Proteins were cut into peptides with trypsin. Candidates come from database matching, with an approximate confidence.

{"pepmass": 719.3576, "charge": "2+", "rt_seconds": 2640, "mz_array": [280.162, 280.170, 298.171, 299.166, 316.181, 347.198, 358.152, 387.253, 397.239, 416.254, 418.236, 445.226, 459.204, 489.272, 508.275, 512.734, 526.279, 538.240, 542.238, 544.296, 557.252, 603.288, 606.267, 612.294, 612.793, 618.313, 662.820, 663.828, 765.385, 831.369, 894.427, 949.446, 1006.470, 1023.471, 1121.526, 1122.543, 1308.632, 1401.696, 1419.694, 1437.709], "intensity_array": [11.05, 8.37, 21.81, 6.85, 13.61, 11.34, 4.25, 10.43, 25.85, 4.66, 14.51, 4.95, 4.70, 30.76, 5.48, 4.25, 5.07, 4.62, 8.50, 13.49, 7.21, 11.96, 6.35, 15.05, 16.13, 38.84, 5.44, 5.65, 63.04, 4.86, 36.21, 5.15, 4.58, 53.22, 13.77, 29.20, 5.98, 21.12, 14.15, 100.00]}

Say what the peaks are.
parent 1437.709; y7 765.385; y9 1023.471; y6 618.313; y8 894.427; y5 489.272; y10 1122.543; b4-18 397.239; b3-18 298.171; y11^2 13C 612.793; y11^2 612.294; y4 418.236; b3 316.181; b5 544.296; y11-18^2 603.288; y3 347.198; y12^2 662.820; b8 949.446; b5-18 526.279; internal TVEE 459.204

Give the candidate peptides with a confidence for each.
LTTVEEFEAATAR
Confidence: almost certain, 99%

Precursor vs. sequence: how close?
The calculated m/z is 719.3646, so the error is -9.8 ppm.